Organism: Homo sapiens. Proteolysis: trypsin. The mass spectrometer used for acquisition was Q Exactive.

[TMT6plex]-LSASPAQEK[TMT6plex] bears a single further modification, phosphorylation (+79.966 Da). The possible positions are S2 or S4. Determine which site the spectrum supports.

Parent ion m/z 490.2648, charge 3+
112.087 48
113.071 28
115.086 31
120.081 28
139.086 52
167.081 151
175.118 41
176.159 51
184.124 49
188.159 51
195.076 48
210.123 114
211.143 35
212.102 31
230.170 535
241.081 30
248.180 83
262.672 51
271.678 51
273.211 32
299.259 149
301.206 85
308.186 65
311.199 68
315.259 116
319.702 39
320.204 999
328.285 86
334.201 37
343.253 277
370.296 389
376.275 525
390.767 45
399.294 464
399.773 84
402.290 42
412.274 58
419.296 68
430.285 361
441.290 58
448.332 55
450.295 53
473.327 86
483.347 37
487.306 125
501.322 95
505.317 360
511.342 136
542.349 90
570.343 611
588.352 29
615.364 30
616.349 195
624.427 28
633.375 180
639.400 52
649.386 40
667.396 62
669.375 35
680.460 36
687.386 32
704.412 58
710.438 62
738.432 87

The ion evidence from b2 at 430.285 and b3 at 501.322 matches a modified S4 and not a modification on S2. The modification is placed on S4, which gives [TMT6plex]-LSAS[Phospho]PAQEK[TMT6plex].

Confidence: near certain
Fragment assignments:
376.275 → y1
505.317 → y2
633.375 → y3
704.412 → y4
343.253 → b1
430.285 → b2
501.322 → b3
487.306 → y2-18
615.364 → y3-18
616.349 → y3-17
308.186 → y3-18^2+
687.386 → y4-17
412.274 → b2-18
570.343 → b4-98
667.396 → b5-98
738.432 → b6-98
315.259 → a1
402.290 → a2
473.327 → a3
230.170 → whole tag